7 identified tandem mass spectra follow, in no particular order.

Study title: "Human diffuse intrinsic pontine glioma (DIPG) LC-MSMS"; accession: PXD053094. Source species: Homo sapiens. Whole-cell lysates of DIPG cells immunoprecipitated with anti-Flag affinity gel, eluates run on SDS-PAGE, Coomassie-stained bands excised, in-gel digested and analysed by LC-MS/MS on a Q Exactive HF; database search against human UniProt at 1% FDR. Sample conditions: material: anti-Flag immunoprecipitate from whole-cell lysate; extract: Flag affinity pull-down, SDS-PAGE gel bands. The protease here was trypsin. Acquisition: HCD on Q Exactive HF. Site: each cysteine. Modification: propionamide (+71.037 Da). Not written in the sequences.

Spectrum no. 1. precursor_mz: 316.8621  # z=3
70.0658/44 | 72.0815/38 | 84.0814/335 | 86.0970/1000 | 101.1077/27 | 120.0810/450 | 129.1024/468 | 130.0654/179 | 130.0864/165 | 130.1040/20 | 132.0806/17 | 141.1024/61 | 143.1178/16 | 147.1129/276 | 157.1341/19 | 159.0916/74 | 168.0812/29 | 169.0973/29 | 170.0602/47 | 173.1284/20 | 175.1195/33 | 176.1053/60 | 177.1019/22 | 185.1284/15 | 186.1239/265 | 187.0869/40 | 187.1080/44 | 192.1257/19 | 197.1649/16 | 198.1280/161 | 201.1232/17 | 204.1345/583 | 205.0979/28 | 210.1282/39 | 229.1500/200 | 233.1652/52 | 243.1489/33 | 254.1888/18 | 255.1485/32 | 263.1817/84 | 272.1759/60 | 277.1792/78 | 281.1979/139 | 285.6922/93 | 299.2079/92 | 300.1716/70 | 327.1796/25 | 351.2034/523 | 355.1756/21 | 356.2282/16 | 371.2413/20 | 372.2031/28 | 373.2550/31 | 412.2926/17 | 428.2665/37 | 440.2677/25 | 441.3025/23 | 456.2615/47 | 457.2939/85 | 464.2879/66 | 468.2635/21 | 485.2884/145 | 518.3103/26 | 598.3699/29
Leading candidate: GKLWLFGK (secure)
Species: Homo sapiens; Order not shown by the fragments: G1-K2
Peak labels:
70.0658/44 (none) | 72.0815/38 (none) | 84.0814/335 (immonium K-NH3) | 86.0970/1000 (immonium L/I) | 101.1077/27 (immonium K) | 120.0810/450 (immonium F) | 129.1024/468 (y1-H2O) | 130.0654/179 (none) | 130.0864/165 (y1-NH3) | 130.1040/20 (y1-H2O iso1) | 132.0806/17 (none) | 141.1024/61 (b3-H2O 2+) | 143.1178/16 (none) | 147.1129/276 (y1) | 157.1341/19 (none) | 159.0916/74 (immonium W) | 168.0812/29 (none) | 169.0973/29 (b2-NH3) | 170.0602/47 (none) | 173.1284/20 (none) | 175.1195/33 (none) | 176.1053/60 (y3 2+) | 177.1019/22 (int. FG-CO) | 185.1284/15 (none) | 186.1239/265 (b2) | 187.0869/40 (none) | 187.1080/44 (y2-NH3) | 192.1257/19 (none) | 197.1649/16 (none) | 198.1280/161 (none) | 201.1232/17 (none) | 204.1345/583 (y2) | 205.0979/28 (int. FG) | 210.1282/39 (none) | 229.1500/200 (none) | 233.1652/52 (none) | 243.1489/33 (b4 2+) | 254.1888/18 (none) | 255.1485/32 (none) | 263.1817/84 (none) | 272.1759/60 (int. LW-CO) | 277.1792/78 (none) | 281.1979/139 (b3-H2O) | 285.6922/93 (none) | 299.2079/92 (b3) | 300.1716/70 (int. LW) | 327.1796/25 (none) | 351.2034/523 (y3) | 355.1756/21 (none) | 356.2282/16 (none) | 371.2413/20 (none) | 372.2031/28 (none) | 373.2550/31 (none) | 412.2926/17 (none) | 428.2665/37 (int. KLW) | 440.2677/25 (none) | 441.3025/23 (none) | 456.2615/47 (none) | 457.2939/85 (a4) | 464.2879/66 (y4) | 468.2635/21 (b4-NH3) | 485.2884/145 (b4) | 518.3103/26 (none) | 598.3699/29 (b5)

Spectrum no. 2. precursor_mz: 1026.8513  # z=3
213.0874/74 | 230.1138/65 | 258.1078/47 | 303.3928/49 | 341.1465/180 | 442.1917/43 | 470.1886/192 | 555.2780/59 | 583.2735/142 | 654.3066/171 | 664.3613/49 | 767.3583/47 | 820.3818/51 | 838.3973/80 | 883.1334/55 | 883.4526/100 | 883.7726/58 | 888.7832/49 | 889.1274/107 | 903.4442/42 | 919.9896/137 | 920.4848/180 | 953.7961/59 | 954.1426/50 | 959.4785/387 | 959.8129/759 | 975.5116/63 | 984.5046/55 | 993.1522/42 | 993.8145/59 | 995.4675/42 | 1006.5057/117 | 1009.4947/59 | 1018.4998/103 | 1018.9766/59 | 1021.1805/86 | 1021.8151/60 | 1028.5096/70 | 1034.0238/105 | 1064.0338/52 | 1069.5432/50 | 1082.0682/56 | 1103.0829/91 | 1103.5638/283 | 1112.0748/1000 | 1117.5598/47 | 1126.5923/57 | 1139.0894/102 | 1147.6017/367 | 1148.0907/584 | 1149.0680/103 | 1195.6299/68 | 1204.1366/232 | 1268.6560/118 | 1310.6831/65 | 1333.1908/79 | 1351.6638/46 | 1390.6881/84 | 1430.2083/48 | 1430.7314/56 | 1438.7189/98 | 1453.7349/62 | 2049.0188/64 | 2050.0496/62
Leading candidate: TTPDQELAPASEPVWERPWSVEEIRR (probable)
Species: Homo sapiens; Order not shown by the fragments: P3-Q5, P9-S11, P13-E16, R17-R26
Peak labels:
213.0874/74 (none) | 230.1138/65 (none) | 258.1078/47 (none) | 303.3928/49 (none) | 341.1465/180 (int. PDQ) | 442.1917/43 (int. TPDQ) | 470.1886/192 (int. PDQE) | 555.2780/59 (none) | 583.2735/142 (int. PDQEL) | 654.3066/171 (none) | 664.3613/49 (y10 2+) | 767.3583/47 (b7-H2O) | 820.3818/51 (none) | 838.3973/80 (b8-H2O) | 883.1334/55 (none) | 883.4526/100 (none) | 883.7726/58 (none) | 888.7832/49 (none) | 889.1274/107 (none) | 903.4442/42 (none) | 919.9896/137 (y14 2+) | 920.4848/180 (y14 2+ iso1) | 953.7961/59 (none) | 954.1426/50 (none) | 959.4785/387 (none) | 959.8129/759 (none) | 975.5116/63 (y15-H2O 2+) | 984.5046/55 (y15 2+) | 993.1522/42 (none) | 993.8145/59 (none) | 995.4675/42 (none) | 1006.5057/117 (none) | 1009.4947/59 (none) | 1018.4998/103 (none) | 1018.9766/59 (none) | 1021.1805/86 (parent-NH3 3+) | 1021.8151/60 (none) | 1028.5096/70 (none) | 1034.0238/105 (none) | 1064.0338/52 (none) | 1069.5432/50 (none) | 1082.0682/56 (none) | 1103.0829/91 (y18-H2O 2+) | 1103.5638/283 (y18-NH3 2+) | 1112.0748/1000 (y18 2+) | 1117.5598/47 (none) | 1126.5923/57 (none) | 1139.0894/102 (y19-NH3 2+) | 1147.6017/367 (y19 2+) | 1148.0907/584 (none) | 1149.0680/103 (none) | 1195.6299/68 (y20-NH3 2+) | 1204.1366/232 (y20 2+) | 1268.6560/118 (y21 2+) | 1310.6831/65 (y10-NH3) | 1333.1908/79 (none) | 1351.6638/46 (none) | 1390.6881/84 (none) | 1430.2083/48 (y24-NH3 2+) | 1430.7314/56 (none) | 1438.7189/98 (y24 2+) | 1453.7349/62 (none) | 2049.0188/64 (none) | 2050.0496/62 (none)

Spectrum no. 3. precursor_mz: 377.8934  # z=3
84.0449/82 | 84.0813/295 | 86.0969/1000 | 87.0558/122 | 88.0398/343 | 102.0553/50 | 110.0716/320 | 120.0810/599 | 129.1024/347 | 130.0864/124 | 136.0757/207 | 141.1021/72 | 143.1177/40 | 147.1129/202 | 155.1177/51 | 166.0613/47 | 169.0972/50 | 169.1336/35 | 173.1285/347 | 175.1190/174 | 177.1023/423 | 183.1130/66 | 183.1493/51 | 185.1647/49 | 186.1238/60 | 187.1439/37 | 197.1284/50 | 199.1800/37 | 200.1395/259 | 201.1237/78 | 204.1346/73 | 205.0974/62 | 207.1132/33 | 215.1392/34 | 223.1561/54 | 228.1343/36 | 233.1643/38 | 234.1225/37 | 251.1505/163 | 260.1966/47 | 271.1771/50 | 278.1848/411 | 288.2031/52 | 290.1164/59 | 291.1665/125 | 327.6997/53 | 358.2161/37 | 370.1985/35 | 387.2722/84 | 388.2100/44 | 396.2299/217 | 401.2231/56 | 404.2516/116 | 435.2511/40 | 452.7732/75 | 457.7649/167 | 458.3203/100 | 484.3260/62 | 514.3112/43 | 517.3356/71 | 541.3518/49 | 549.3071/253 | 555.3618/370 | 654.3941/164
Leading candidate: NLLHHILSGK (secure)
Order not shown by the fragments: N1-L2
Peak labels:
84.0449/82 (none) | 84.0813/295 (immonium K-NH3) | 86.0969/1000 (immonium L/I) | 87.0558/122 (a1) | 88.0398/343 (none) | 102.0553/50 (none) | 110.0716/320 (immonium H) | 120.0810/599 (none) | 129.1024/347 (y1-H2O) | 130.0864/124 (y1-NH3) | 136.0757/207 (none) | 141.1021/72 (none) | 143.1177/40 (none) | 147.1129/202 (y1) | 155.1177/51 (none) | 166.0613/47 (none) | 169.0972/50 (none) | 169.1336/35 (none) | 173.1285/347 (none) | 175.1190/174 (none) | 177.1023/423 (none) | 183.1130/66 (none) | 183.1493/51 (none) | 185.1647/49 (none) | 186.1238/60 (y2-H2O) | 187.1439/37 (none) | 197.1284/50 (none) | 199.1800/37 (none) | 200.1395/259 (a2) | 201.1237/78 (none) | 204.1346/73 (y2) | 205.0974/62 (none) | 207.1132/33 (none) | 215.1392/34 (none) | 223.1561/54 (none) | 228.1343/36 (b2) | 233.1643/38 (none) | 234.1225/37 (none) | 251.1505/163 (none) | 260.1966/47 (none) | 271.1771/50 (none) | 278.1848/411 (none) | 288.2031/52 (none) | 290.1164/59 (none) | 291.1665/125 (y3) | 327.6997/53 (y6 2+) | 358.2161/37 (none) | 370.1985/35 (none) | 387.2722/84 (none) | 388.2100/44 (int. LHH) | 396.2299/217 (y7 2+) | 401.2231/56 (none) | 404.2516/116 (y4) | 435.2511/40 (none) | 452.7732/75 (y8 2+) | 457.7649/167 (none) | 458.3203/100 (none) | 484.3260/62 (none) | 514.3112/43 (none) | 517.3356/71 (y5) | 541.3518/49 (none) | 549.3071/253 (none) | 555.3618/370 (none) | 654.3941/164 (y6)

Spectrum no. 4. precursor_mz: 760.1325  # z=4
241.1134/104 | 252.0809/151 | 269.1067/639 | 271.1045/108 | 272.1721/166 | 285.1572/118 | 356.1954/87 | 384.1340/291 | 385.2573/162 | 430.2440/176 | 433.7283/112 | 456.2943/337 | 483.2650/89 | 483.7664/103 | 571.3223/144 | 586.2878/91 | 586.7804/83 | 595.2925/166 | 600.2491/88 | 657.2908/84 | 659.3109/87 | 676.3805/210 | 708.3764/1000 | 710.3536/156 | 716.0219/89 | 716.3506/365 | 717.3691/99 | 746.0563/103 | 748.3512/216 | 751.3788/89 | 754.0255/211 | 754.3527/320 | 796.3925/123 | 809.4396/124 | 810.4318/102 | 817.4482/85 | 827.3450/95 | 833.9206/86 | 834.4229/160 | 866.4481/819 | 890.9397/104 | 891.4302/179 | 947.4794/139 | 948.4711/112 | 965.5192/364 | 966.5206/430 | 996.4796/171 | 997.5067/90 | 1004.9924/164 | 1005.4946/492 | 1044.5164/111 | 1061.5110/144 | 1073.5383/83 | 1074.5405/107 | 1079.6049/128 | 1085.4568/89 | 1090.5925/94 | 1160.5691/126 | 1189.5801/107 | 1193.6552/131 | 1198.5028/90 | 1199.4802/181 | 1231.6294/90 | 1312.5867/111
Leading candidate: GVQAVM[+15.9949]GYKPGSGVVTASTASSENGAGKPWK (probable)
Species: Homo sapiens; Order not shown by the fragments: G1-Q3, V5-G7, Y8-K9, P10-V15, T16-A17, S18-T19, S22-K28, P29-K31
Peak labels:
241.1134/104 (none) | 252.0809/151 (none) | 269.1067/639 (none) | 271.1045/108 (none) | 272.1721/166 (none) | 285.1572/118 (b3) | 356.1954/87 (b4) | 384.1340/291 (none) | 385.2573/162 (none) | 430.2440/176 (y3) | 433.7283/112 (none) | 456.2943/337 (none) | 483.2650/89 (none) | 483.7664/103 (none) | 571.3223/144 (none) | 586.2878/91 (none) | 586.7804/83 (none) | 595.2925/166 (none) | 600.2491/88 (none) | 657.2908/84 (none) | 659.3109/87 (b7) | 676.3805/210 (none) | 708.3764/1000 (none) | 710.3536/156 (y14 2+) | 716.0219/89 (none) | 716.3506/365 (none) | 717.3691/99 (none) | 746.0563/103 (none) | 748.3512/216 (none) | 751.3788/89 (none) | 754.0255/211 (none) | 754.3527/320 (none) | 796.3925/123 (y16 2+) | 809.4396/124 (none) | 810.4318/102 (none) | 817.4482/85 (none) | 827.3450/95 (none) | 833.9206/86 (none) | 834.4229/160 (none) | 866.4481/819 (none) | 890.9397/104 (none) | 891.4302/179 (none) | 947.4794/139 (none) | 948.4711/112 (none) | 965.5192/364 (none) | 966.5206/430 (none) | 996.4796/171 (none) | 997.5067/90 (none) | 1004.9924/164 (none) | 1005.4946/492 (none) | 1044.5164/111 (y22 2+) | 1061.5110/144 (none) | 1073.5383/83 (y10) | 1074.5405/107 (y10 iso1) | 1079.6049/128 (none) | 1085.4568/89 (none) | 1090.5925/94 (none) | 1160.5691/126 (y11) | 1189.5801/107 (none) | 1193.6552/131 (none) | 1198.5028/90 (none) | 1199.4802/181 (none) | 1231.6294/90 (y12) | 1312.5867/111 (none)

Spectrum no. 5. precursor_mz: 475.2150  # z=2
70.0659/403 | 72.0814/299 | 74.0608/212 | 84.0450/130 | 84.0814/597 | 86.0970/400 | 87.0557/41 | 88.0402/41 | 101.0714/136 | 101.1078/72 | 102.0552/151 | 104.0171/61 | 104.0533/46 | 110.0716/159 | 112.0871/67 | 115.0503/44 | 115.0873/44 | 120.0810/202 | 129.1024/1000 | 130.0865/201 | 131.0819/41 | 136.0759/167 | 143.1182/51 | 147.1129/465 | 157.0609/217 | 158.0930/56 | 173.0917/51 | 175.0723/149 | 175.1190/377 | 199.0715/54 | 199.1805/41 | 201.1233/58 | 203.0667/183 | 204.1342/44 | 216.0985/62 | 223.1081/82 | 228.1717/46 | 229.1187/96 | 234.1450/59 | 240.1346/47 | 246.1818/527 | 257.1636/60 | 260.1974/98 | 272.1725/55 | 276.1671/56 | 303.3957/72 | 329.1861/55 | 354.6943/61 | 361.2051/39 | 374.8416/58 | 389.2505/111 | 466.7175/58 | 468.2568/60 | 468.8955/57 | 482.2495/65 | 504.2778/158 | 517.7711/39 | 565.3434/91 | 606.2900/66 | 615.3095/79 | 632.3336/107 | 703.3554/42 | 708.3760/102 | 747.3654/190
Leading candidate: SDDQDLTR (secure)
Species: Homo sapiens; Order not shown by the fragments: S1-D2
Peak labels:
70.0659/403 (none) | 72.0814/299 (none) | 74.0608/212 (immonium T) | 84.0450/130 (immonium Q-NH3) | 84.0814/597 (none) | 86.0970/400 (immonium L/I) | 87.0557/41 (none) | 88.0402/41 (immonium D) | 101.0714/136 (immonium Q) | 101.1078/72 (none) | 102.0552/151 (none) | 104.0171/61 (none) | 104.0533/46 (none) | 110.0716/159 (none) | 112.0871/67 (immonium R-NH3) | 115.0503/44 (none) | 115.0873/44 (none) | 120.0810/202 (none) | 129.1024/1000 (none) | 130.0865/201 (none) | 131.0819/41 (none) | 136.0759/167 (none) | 143.1182/51 (none) | 147.1129/465 (none) | 157.0609/217 (none) | 158.0930/56 (y1-NH3) | 173.0917/51 (none) | 175.0723/149 (a2) | 175.1190/377 (y1) | 199.0715/54 (none) | 199.1805/41 (none) | 201.1233/58 (none) | 203.0667/183 (b2) | 204.1342/44 (none) | 216.0985/62 (none) | 223.1081/82 (none) | 228.1717/46 (none) | 229.1187/96 (none) | 234.1450/59 (none) | 240.1346/47 (none) | 246.1818/527 (none) | 257.1636/60 (none) | 260.1974/98 (none) | 272.1725/55 (none) | 276.1671/56 (y2) | 303.3957/72 (none) | 329.1861/55 (none) | 354.6943/61 (none) | 361.2051/39 (none) | 374.8416/58 (none) | 389.2505/111 (y3) | 466.7175/58 (none) | 468.2568/60 (none) | 468.8955/57 (none) | 482.2495/65 (none) | 504.2778/158 (y4) | 517.7711/39 (none) | 565.3434/91 (none) | 606.2900/66 (none) | 615.3095/79 (y5-NH3) | 632.3336/107 (y5) | 703.3554/42 (none) | 708.3760/102 (none) | 747.3654/190 (y6)

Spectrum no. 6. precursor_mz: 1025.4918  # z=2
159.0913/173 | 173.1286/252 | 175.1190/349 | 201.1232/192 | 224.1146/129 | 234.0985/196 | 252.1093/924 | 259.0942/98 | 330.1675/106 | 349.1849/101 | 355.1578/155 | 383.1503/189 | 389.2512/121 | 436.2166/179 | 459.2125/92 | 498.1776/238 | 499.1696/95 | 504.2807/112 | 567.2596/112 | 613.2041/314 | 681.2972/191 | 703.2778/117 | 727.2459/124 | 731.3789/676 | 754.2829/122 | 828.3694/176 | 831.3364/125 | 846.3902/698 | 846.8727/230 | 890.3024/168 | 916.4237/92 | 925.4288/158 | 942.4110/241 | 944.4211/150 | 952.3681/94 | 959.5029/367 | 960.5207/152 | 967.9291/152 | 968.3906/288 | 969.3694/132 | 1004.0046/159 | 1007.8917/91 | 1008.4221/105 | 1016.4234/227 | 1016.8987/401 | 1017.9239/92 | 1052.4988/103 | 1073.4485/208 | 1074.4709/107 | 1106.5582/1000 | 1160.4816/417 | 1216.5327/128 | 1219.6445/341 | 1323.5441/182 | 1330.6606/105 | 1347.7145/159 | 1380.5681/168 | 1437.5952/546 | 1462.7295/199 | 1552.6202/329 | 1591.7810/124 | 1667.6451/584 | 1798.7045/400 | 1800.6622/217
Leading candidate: TVEEEDQIFLDGQENKR (secure)
Order not shown by the fragments: T1-V2, F9-D11, G12-K16
Peak labels:
159.0913/173 (none) | 173.1286/252 (a2) | 175.1190/349 (y1) | 201.1232/192 (b2) | 224.1146/129 (none) | 234.0985/196 (none) | 252.1093/924 (none) | 259.0942/98 (none) | 330.1675/106 (b3) | 349.1849/101 (none) | 355.1578/155 (none) | 383.1503/189 (none) | 389.2512/121 (none) | 436.2166/179 (none) | 459.2125/92 (b4) | 498.1776/238 (none) | 499.1696/95 (none) | 504.2807/112 (none) | 567.2596/112 (none) | 613.2041/314 (none) | 681.2972/191 (none) | 703.2778/117 (b6) | 727.2459/124 (none) | 731.3789/676 (y6) | 754.2829/122 (none) | 828.3694/176 (none) | 831.3364/125 (b7) | 846.3902/698 (none) | 846.8727/230 (none) | 890.3024/168 (none) | 916.4237/92 (y15-H2O 2+) | 925.4288/158 (y15 2+) | 942.4110/241 (none) | 944.4211/150 (b8) | 952.3681/94 (none) | 959.5029/367 (none) | 960.5207/152 (none) | 967.9291/152 (none) | 968.3906/288 (none) | 969.3694/132 (none) | 1004.0046/159 (none) | 1007.8917/91 (none) | 1008.4221/105 (none) | 1016.4234/227 (none) | 1016.8987/401 (none) | 1017.9239/92 (none) | 1052.4988/103 (none) | 1073.4485/208 (none) | 1074.4709/107 (b9-NH3) | 1106.5582/1000 (y9) | 1160.4816/417 (none) | 1216.5327/128 (none) | 1219.6445/341 (y10) | 1323.5441/182 (none) | 1330.6606/105 (none) | 1347.7145/159 (y11) | 1380.5681/168 (none) | 1437.5952/546 (none) | 1462.7295/199 (y12) | 1552.6202/329 (none) | 1591.7810/124 (y13) | 1667.6451/584 (none) | 1798.7045/400 (none) | 1800.6622/217 (none)

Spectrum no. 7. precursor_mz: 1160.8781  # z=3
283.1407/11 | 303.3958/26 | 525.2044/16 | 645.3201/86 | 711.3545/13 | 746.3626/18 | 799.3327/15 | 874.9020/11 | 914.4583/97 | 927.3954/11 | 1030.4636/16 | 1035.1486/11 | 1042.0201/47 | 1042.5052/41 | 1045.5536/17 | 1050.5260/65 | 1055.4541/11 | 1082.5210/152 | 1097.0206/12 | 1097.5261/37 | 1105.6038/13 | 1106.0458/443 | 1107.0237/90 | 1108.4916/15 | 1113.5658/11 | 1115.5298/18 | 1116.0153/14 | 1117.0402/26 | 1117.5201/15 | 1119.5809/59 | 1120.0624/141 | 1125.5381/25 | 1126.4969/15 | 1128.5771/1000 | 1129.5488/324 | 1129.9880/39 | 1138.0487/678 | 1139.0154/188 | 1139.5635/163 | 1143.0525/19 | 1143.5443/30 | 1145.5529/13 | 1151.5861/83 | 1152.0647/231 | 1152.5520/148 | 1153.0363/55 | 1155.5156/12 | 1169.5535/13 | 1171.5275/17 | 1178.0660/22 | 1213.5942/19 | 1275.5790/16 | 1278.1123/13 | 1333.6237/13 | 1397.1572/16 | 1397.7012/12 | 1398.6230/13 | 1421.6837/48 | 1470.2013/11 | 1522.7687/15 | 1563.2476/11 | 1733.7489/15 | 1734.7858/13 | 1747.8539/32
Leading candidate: GGGGGAGEQQQQAGSGAPHTPQTPGQPGAPATPGTAGDK (probable)
Species: Homo sapiens; Order not shown by the fragments: G1-Q10, G14-S15, G16-A17, P18-T20, P21-Q22, P24-Q26, G28-A29, P30-A31, P33-K39
Peak labels:
283.1407/11 (int. PGQ) | 303.3958/26 (none) | 525.2044/16 (b8-H2O) | 645.3201/86 (y7) | 711.3545/13 (y16 2+) | 746.3626/18 (y8) | 799.3327/15 (b10) | 874.9020/11 (none) | 914.4583/97 (y10) | 927.3954/11 (b11) | 1030.4636/16 (b23 2+) | 1035.1486/11 (none) | 1042.0201/47 (y22 2+) | 1042.5052/41 (y12) | 1045.5536/17 (none) | 1050.5260/65 (none) | 1055.4541/11 (b12) | 1082.5210/152 (none) | 1097.0206/12 (y24-H2O 2+) | 1097.5261/37 (y24-NH3 2+) | 1105.6038/13 (none) | 1106.0458/443 (y24 2+) | 1107.0237/90 (none) | 1108.4916/15 (b13-H2O) | 1113.5658/11 (none) | 1115.5298/18 (none) | 1116.0153/14 (none) | 1117.0402/26 (none) | 1117.5201/15 (none) | 1119.5809/59 (none) | 1120.0624/141 (none) | 1125.5381/25 (none) | 1126.4969/15 (b13) | 1128.5771/1000 (none) | 1129.5488/324 (none) | 1129.9880/39 (none) | 1138.0487/678 (none) | 1139.0154/188 (none) | 1139.5635/163 (y13) | 1143.0525/19 (none) | 1143.5443/30 (none) | 1145.5529/13 (none) | 1151.5861/83 (none) | 1152.0647/231 (none) | 1152.5520/148 (none) | 1153.0363/55 (none) | 1155.5156/12 (none) | 1169.5535/13 (y26-NH3 2+) | 1171.5275/17 (b26 2+) | 1178.0660/22 (y26 2+) | 1213.5942/19 (y27 2+) | 1275.5790/16 (b29-NH3 2+) | 1278.1123/13 (none) | 1333.6237/13 (none) | 1397.1572/16 (y30-NH3 2+) | 1397.7012/12 (none) | 1398.6230/13 (b17) | 1421.6837/48 (y16) | 1470.2013/11 (none) | 1522.7687/15 (y17) | 1563.2476/11 (none) | 1733.7489/15 (b20) | 1734.7858/13 (none) | 1747.8539/32 (y19)